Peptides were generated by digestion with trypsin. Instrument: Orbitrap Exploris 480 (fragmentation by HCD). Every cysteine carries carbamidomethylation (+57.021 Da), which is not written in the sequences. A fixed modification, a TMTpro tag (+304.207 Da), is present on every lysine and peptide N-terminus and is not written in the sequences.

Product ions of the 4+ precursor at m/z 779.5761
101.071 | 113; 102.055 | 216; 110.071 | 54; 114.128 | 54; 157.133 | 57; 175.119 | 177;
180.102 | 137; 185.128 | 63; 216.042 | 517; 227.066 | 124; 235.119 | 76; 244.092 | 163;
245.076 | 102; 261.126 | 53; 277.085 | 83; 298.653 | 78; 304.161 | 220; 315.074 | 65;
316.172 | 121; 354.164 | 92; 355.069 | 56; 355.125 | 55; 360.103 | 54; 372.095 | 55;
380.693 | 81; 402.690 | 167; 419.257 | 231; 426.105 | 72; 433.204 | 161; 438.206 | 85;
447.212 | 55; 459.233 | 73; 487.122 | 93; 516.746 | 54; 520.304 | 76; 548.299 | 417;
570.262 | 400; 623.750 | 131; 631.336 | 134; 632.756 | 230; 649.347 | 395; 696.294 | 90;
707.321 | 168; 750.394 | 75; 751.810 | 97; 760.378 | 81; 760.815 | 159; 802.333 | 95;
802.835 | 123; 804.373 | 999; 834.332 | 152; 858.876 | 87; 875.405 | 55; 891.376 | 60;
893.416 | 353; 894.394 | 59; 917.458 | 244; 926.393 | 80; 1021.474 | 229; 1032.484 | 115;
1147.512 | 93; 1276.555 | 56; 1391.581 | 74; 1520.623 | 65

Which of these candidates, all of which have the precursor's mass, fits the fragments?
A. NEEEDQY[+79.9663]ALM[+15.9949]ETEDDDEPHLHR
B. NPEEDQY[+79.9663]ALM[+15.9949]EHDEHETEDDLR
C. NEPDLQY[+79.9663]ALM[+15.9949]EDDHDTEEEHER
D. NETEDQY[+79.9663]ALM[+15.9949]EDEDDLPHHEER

NETEDQY[+79.9663]ALM[+15.9949]EDEDDLPHHEER, candidate D. b and y ion matches: 3 for A, 2 for B, 6 for C and 25 for D.

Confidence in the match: 0.99
Fragment matches: 101.071 -> Q immonium; 102.055 -> E immonium; 110.071 -> H immonium; 157.133 -> internal-AL-CO; 175.119 -> y1; 185.128 -> internal-AL; 216.042 -> Y(ph) immonium; 227.066 -> internal-ED-H2O; 235.119 -> internal-PH; 244.092 -> internal-DQ; 245.076 -> internal-ED; 261.126 -> internal-LM[+15.9949]; 277.085 -> internal-M[+15.9949]E; 304.161 -> y2; 315.074 -> internal-Y[+79.9663]A; 354.164 -> y5++; 360.103 -> internal-DED; 372.095 -> internal-QY[+79.9663]; 402.690 -> y6++; 419.257 -> b1; 433.204 -> y3; 459.233 -> y7++; 487.122 -> internal-DQY[+79.9663]; 516.746 -> y8++; 520.304 -> a2; 548.299 -> b2; 570.262 -> y4; 631.336 -> b3-H2O; 649.347 -> b3; 696.294 -> y11++; 707.321 -> y5; 751.810 -> y12-H2O++; 760.378 -> b4-H2O; 760.815 -> y12++; 802.333 -> y13-CH4SO++; 802.835 -> y13-CH4SO++ iso1; 804.373 -> y6; 834.332 -> y13++; 875.405 -> b5-H2O; 893.416 -> b5; 894.394 -> y15-CH4SO++; 917.458 -> y7; 926.393 -> y15++; 1021.474 -> b6; 1032.484 -> y8; 1147.512 -> y9; 1276.555 -> y10; 1391.581 -> y11; 1520.623 -> y12